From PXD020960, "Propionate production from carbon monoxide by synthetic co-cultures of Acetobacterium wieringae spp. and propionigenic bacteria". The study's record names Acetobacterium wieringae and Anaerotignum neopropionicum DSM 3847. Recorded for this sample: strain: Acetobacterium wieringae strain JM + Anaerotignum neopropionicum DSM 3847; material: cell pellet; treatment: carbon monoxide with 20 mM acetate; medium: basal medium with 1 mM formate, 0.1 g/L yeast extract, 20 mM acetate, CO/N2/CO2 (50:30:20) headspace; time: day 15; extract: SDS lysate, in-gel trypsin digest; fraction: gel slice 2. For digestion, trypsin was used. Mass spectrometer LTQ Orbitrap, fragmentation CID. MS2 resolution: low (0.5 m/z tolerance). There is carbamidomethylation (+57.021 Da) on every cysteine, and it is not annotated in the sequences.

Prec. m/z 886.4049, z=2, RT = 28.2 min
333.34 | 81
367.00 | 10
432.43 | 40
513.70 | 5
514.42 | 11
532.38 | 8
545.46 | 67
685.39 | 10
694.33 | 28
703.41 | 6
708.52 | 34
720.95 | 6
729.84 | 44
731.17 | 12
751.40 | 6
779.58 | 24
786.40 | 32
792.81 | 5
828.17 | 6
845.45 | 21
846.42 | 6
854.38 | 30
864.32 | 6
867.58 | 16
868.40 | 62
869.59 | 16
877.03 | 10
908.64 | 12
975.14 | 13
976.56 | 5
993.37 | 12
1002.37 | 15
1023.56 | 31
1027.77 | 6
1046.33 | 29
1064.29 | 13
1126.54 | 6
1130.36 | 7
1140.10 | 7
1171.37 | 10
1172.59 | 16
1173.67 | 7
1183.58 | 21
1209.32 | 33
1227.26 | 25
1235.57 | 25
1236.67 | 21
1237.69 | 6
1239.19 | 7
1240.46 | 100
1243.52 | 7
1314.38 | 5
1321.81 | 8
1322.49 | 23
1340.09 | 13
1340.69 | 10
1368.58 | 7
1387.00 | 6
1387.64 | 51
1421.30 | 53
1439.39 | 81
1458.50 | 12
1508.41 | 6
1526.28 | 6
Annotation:
y3	333.34
y4	432.43
y5	545.46
y6	708.52
y7	779.58
y8	908.64
y9	1023.56
y10	1183.58
y11	1240.46
y12	1387.64
y12++	694.33
y13	1458.50
y13++	729.84
y14++	786.40
b5	532.38
b8	864.32
b9	993.37
b10	1064.29
b12	1340.69
y12-H2O++	685.39
y13-H2O++	720.95
b5-H2O	514.42
b7-H2O	731.17
b10-H2O	1046.33
b12-H2O	1322.49
Match: EALAM(+15.99)GCDEAYLVSAR, 0.99
Mods: oxidation on M5; Backbone bonds with an ion: 12 of 15; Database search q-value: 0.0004; Measured neutral mass: 1770.795 Da; Residues whose order the peaks leave open: E1-A2, S14-R16